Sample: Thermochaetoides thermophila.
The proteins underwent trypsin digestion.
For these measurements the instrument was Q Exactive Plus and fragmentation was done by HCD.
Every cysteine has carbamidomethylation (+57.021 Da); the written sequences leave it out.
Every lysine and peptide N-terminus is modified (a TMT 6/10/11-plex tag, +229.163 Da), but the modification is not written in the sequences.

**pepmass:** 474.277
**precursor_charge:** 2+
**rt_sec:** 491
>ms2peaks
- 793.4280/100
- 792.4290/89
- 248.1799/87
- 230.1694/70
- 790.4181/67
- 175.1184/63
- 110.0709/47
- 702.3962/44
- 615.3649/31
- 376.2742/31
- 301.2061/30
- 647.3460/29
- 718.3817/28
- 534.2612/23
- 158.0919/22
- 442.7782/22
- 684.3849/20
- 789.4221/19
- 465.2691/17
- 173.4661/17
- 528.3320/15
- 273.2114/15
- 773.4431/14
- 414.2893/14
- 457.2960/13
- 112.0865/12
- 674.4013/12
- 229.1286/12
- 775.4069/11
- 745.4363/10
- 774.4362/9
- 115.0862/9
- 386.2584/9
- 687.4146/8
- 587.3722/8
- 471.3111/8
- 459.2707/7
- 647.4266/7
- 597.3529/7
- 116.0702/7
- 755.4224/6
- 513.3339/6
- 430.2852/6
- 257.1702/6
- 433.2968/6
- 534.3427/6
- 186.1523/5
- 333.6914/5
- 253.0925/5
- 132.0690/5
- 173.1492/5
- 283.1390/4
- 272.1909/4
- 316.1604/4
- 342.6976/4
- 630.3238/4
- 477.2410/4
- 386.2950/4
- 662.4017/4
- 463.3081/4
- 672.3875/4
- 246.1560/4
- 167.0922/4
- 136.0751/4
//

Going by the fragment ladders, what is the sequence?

Precursor record: m/z 474.277 | charge 2+ | neutral mass 946.539 Da.

y ions, from the C-terminus, starting at water plus a proton (19.018):
y1 175.1184: +156.1006 = R
y2 246.1560: +71.0376 = A
y? 477.2410: +231.0850 = a mass that would fit A + C(+57.02)
y? 534.2612: +57.0202 = G
y? 647.3460: +113.0848 = L/I
Final y -> MH+: 300.20 = A with the terminal +229.16

For the b series, read from the N-terminus and start from a proton (1.007):
b1 301.2061: +300.1988 = A with the terminal +229.16
b2 414.2893: +113.0832 = L/I
b3 471.3111: +57.0218 = G
b4 528.3320: +57.0209 = G
b5 615.3649: +87.0329 = S
b6 702.3962: +87.0313 = S
Mass difference, last b ion to MH+ minus H2O: 227.14 = a mass that would fit A + R, or L/I + N, or Q + V

For the matched peptide, ALGGSSAR, the calculated mass is 946.540 Da. The steps do not tell L from I, so the letters chosen there are not shown by the ladders.

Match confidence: 0.99
Fragment matches:
175.1184  y1
246.1560  y2
477.2410  y5
534.2612  y6
647.3460  y7
301.2061  b1
414.2893  b2
471.3111  b3
528.3320  b4
615.3649  b5
702.3962  b6
158.0919  y1-NH3
229.1286  y2-NH3
316.1604  y3-NH3
630.3238  y7-NH3
597.3529  b5-H2O
684.3849  b6-H2O
755.4224  b7-H2O
273.2114  a1
386.2950  a2
587.3722  a5
674.4013  a6
465.2691  precursor-H2O^2
112.0865  immonium R-NH3
230.1694  tag ion